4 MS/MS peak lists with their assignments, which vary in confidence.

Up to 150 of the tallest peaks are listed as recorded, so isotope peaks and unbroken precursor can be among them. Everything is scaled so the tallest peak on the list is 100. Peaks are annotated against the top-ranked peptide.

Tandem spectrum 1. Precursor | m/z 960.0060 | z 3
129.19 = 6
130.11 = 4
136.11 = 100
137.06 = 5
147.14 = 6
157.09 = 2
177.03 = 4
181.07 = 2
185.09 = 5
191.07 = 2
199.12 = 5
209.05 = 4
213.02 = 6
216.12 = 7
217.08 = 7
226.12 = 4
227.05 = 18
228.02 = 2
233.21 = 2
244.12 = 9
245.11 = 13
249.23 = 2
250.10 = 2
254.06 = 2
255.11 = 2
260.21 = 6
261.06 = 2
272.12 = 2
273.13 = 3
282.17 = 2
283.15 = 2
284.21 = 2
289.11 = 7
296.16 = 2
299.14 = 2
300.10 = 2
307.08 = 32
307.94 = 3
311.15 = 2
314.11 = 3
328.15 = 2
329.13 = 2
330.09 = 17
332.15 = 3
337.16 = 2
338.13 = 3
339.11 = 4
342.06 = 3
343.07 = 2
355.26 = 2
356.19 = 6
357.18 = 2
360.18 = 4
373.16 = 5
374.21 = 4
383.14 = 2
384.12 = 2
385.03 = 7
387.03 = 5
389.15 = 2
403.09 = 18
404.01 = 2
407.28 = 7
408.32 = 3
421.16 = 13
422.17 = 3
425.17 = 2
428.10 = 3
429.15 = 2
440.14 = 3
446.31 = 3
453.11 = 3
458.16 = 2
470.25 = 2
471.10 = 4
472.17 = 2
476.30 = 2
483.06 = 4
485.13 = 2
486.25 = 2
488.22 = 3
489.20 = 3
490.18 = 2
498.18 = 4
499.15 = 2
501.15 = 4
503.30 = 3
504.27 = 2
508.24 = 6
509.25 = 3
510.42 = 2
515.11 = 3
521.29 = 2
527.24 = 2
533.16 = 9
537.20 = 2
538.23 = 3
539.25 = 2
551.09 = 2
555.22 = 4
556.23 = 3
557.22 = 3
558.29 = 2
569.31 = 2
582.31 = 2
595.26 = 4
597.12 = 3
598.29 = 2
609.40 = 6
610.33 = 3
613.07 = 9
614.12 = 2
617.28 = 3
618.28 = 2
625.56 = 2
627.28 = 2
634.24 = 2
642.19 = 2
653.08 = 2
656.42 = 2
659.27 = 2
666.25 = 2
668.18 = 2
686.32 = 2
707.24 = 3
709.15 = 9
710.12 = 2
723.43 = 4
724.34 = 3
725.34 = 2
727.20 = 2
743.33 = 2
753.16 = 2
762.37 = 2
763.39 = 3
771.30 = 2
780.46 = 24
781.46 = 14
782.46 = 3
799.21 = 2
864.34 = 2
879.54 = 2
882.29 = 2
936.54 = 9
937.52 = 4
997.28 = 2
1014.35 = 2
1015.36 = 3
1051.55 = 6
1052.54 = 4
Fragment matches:
147.14 y1
216.12 a2
226.12 b2-H2O
227.05 b2-NH3
244.12 b2
260.21 y2
373.16 b3
407.28 y3
408.32 y3 iso1
421.16 b7²⁺
488.22 b4
508.24 y4
557.22 b5-H3PO4
609.40 y5
610.33 y5 iso1
686.32 b6-H3PO4
723.43 y6
780.46 y7
781.46 y7 iso1
879.54 y8
936.54 y9
937.52 y9 iso1
1051.55 y10
1052.54 y10 iso1
Rank 1: NEEDS[Phospho]EGSS[Phospho]DEDEDEDGVGNTTFLK (prob. 45%) / NEEDS[Phospho]EGS[Phospho]SDEDEDEDGVGNTTFLK (prob. 45%) / NEEDSEGS[Phospho]S[Phospho]DEDEDEDGVGNTTFLK (prob. 5%)
Too few site-determining ions to place the modification firmly.

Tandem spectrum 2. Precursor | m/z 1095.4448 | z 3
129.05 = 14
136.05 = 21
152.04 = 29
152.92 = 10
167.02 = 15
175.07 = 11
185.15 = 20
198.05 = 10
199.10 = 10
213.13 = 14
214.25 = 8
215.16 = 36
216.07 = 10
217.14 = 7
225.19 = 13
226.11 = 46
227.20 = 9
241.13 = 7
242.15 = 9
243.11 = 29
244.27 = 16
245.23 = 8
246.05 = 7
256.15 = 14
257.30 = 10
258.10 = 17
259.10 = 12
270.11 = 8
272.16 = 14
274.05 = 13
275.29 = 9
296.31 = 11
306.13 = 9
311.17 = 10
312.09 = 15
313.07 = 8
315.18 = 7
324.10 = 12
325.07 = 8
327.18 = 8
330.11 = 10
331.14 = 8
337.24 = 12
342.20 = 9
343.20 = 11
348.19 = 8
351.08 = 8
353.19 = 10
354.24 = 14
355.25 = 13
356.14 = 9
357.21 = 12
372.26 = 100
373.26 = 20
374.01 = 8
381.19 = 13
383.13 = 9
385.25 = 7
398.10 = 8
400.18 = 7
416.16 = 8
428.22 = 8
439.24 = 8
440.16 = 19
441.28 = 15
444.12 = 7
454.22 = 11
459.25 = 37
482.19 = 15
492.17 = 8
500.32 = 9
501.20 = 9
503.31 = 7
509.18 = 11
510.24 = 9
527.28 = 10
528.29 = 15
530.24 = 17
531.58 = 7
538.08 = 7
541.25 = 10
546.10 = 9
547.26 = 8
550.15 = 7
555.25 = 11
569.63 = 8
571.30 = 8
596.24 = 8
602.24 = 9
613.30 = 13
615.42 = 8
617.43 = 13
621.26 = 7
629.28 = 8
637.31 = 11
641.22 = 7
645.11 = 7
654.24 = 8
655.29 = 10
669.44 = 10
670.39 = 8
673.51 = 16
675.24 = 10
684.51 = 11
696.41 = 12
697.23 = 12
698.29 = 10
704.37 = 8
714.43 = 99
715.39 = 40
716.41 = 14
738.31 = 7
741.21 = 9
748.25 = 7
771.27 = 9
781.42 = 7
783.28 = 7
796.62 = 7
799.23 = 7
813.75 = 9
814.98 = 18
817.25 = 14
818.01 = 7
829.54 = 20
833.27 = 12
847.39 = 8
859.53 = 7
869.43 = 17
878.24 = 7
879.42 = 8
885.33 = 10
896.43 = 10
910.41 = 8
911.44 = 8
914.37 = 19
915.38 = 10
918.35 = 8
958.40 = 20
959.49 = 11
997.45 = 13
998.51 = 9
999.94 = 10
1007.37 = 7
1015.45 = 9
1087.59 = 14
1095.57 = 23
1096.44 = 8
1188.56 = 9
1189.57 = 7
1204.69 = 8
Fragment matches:
129.05 y1-H2O
215.16 a2
243.11 b2
342.20 b3
354.24 y3-H2O
372.26 y3
373.26 y3 iso1
381.19 b4-H2O
459.25 y4
530.24 y5
617.43 y6
654.24 b7-H2O
696.41 y7-H2O
714.43 y7
715.39 y7 iso1
814.98 y15²⁺
869.43 b9-H2O
958.40 y9
959.49 y9 iso1
999.94 b20-H3PO4²⁺ or y19-H3PO4²⁺
1087.59 y10
1188.56 y11
1189.57 y11 iso1
Rank 1: ELVGDTGSQEGDNEQPSGS[Phospho]ETEEDPSASPQK (prob. 60%) / ELVGDTGSQEGDNEQPS[Phospho]GSETEEDPSASPQK (prob. 15%) / ELVGDTGSQEGDNEQPSGSET[Phospho]EEDPSASPQK (prob. 10%)
Too few site-determining ions to place the modification firmly.

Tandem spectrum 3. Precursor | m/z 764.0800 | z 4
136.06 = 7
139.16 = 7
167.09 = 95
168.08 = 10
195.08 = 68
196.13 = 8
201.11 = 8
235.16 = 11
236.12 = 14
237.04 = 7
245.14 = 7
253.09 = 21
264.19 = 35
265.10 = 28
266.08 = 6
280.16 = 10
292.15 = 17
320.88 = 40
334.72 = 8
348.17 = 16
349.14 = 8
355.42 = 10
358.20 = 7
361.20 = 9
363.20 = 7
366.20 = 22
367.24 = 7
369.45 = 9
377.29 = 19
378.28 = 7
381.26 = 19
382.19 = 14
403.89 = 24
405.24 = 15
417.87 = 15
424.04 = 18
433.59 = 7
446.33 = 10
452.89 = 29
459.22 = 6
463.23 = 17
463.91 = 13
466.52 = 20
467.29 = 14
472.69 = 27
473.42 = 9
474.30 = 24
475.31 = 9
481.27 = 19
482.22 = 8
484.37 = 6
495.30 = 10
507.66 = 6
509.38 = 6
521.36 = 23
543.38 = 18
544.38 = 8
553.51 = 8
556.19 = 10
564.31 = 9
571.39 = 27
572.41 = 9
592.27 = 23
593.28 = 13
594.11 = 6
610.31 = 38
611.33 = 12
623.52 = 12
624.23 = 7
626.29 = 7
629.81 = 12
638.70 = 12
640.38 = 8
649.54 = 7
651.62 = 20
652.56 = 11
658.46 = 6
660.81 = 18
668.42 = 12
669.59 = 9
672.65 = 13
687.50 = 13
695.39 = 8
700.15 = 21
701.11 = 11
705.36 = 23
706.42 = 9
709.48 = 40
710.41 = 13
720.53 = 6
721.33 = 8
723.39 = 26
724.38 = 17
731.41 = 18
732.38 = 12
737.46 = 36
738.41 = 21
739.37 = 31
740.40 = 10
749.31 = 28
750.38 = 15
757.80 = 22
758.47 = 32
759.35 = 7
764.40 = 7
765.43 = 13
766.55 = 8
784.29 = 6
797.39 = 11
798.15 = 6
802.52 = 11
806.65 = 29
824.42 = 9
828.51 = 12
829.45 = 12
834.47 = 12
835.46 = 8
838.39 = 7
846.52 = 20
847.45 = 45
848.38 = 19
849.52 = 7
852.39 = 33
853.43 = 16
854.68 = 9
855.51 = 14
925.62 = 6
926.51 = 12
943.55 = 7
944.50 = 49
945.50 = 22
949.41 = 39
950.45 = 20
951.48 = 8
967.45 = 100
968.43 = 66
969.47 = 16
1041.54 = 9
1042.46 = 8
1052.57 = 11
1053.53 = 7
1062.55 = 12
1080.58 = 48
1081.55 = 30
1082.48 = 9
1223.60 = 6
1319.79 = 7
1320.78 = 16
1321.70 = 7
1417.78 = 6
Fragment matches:
363.20 y3-H2O
366.20 b3
367.24 b3 iso1
381.26 y3
463.23 b4-H2O
481.27 b4
482.22 b4 iso1
484.37 b8²⁺
592.27 b5-H2O
610.31 b5
611.33 b5 iso1
695.39 a6
705.36 b6-H2O
706.42 b6-H2O iso1
709.48 y13-H3PO4²⁺
723.39 b6
739.37 prec-H3PO4⁴⁺
750.38 y6
758.47 y13²⁺
824.42 a7
834.47 b7-H2O
835.46 b7-H2O iso1
846.52 y8-H3PO4
847.45 y7
848.38 y7 iso1
852.39 b7
853.43 b7 iso1
855.51 y15²⁺
926.51 y8-H2O
943.55 y9-H3PO4
944.50 y8
945.50 y8 iso1
949.41 b8-H2O
950.45 b8-H2O iso1
967.45 b8
968.43 b8 iso1
1041.54 y9
1052.57 a9 or y19-H3PO4²⁺
1062.55 b9-H2O
1080.58 b9
1081.55 b9 iso1
1223.60 y11-H3PO4
1320.78 y12-H3PO4
1417.78 y13-H3PO4
Rank 1: EVHDELEDLPS[Phospho]PPPPLS[Phospho]PPPTTS[Phospho]PHK (prob. 75%) / EVHDELEDLPS[Phospho]PPPPLS[Phospho]PPPT[Phospho]TSPHK (prob. 10%) / EVHDELEDLPS[Phospho]PPPPLS[Phospho]PPPTT[Phospho]SPHK (prob. 10%)
Too few site-determining ions to place the modification firmly.

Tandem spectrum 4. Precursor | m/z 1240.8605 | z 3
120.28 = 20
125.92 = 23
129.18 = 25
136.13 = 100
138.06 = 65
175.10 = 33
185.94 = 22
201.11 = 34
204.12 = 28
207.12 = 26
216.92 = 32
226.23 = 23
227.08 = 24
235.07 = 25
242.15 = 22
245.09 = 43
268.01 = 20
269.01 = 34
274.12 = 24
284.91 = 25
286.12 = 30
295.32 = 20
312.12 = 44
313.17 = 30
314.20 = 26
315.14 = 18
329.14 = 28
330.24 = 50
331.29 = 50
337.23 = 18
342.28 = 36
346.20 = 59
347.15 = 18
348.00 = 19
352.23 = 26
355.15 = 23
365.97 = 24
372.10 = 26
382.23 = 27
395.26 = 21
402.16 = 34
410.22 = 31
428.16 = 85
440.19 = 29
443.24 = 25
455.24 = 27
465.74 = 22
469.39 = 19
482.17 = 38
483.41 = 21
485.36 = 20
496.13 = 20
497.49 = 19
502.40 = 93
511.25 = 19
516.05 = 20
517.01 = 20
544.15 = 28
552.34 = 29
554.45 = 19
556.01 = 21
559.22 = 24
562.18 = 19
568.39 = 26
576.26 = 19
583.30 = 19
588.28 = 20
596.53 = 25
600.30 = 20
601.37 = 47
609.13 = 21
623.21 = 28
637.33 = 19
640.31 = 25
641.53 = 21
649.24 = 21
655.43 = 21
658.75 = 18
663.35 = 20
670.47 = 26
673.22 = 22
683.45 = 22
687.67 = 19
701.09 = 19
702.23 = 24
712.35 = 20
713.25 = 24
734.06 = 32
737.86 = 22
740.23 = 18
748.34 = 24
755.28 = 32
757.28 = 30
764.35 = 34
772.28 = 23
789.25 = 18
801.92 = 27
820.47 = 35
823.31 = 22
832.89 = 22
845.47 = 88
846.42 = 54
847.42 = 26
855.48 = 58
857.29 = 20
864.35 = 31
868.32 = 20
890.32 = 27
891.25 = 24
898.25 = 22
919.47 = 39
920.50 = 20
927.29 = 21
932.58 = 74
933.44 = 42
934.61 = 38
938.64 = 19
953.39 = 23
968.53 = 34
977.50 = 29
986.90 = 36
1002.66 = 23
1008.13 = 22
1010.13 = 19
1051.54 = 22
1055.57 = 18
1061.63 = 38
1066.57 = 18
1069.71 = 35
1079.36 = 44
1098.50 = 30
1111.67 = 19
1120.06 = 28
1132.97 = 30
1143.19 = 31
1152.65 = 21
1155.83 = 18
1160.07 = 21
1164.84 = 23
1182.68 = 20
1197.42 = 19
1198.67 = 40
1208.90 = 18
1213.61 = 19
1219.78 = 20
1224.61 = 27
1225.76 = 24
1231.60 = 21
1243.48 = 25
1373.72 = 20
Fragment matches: no ion series assigned
Rank 1: no peptide assigned

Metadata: Sample: Mus musculus. Instrument | Orbitrap Fusion Lumos. Expect fragment mass errors of up to 0.5 m/z.